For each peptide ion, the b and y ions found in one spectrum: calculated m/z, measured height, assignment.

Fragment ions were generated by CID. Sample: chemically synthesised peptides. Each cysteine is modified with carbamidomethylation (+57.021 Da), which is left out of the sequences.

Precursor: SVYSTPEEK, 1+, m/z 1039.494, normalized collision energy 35
(502.251 100) = y4
(853.394 26) = y7
(690.330 16) = y6
(603.298 10) = y5
(893.389 2) = b8
(350.171 2) = b3
(405.198 1) = y3
(764.346 1) = b7
(952.462 1) = y8
(538.251 1) = b5
(437.203 1) = b4
(635.304 1) = b6

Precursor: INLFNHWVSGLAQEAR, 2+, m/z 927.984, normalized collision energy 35
(831.432 100) = y8
(1116.580 94) = y10
(1253.639 43) = y11
(1024.536 39) = b8
(739.389 36) = b6
(814.421 36) = y14^2
(744.400 33) = y7
(1367.682 25) = y12
(574.294 24) = y5
(740.888 18) = b13^2
(871.442 18) = y15^2
(627.323 12) = y11^2
(1352.711 11) = b12
(1281.674 11) = b11
(684.344 10) = y12^2
(375.199 10) = y3
(1111.568 10) = b9
(1609.812 10) = b14
(503.257 10) = y4
(757.879 9) = y13^2
(1480.770 8) = b13
(687.378 8) = y6
(930.500 7) = y9
(341.218 6) = b3
(1514.750 5) = y13
(1680.849 5) = b15
(1168.590 4) = b10
(602.330 3) = b5
(512.772 2) = b8^2
(1627.834 1) = y14
(488.287 1) = b4
(840.928 1) = b15^2
(641.341 1) = b11^2
(556.288 1) = b9^2
(465.754 1) = y9^2
(1741.877 1) = y15

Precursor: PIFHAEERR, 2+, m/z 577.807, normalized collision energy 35
(824.394 100) = b7
(472.738 73) = y7^2
(980.495 62) = b8
(331.220 60) = y2
(695.351 51) = b6
(460.263 43) = y3
(529.281 41) = y8^2
(566.309 36) = b5
(175.119 34) = y1
(399.204 24) = y6^2
(495.271 23) = b4
(660.342 19) = y5
(211.144 17) = b2
(797.401 16) = y6
(358.213 12) = b3
(490.751 8) = b8^2
(944.470 8) = y7
(589.305 7) = y4
(348.179 1) = b6^2
(248.139 1) = b4^2
(295.156 1) = y4^2
(1057.554 1) = y8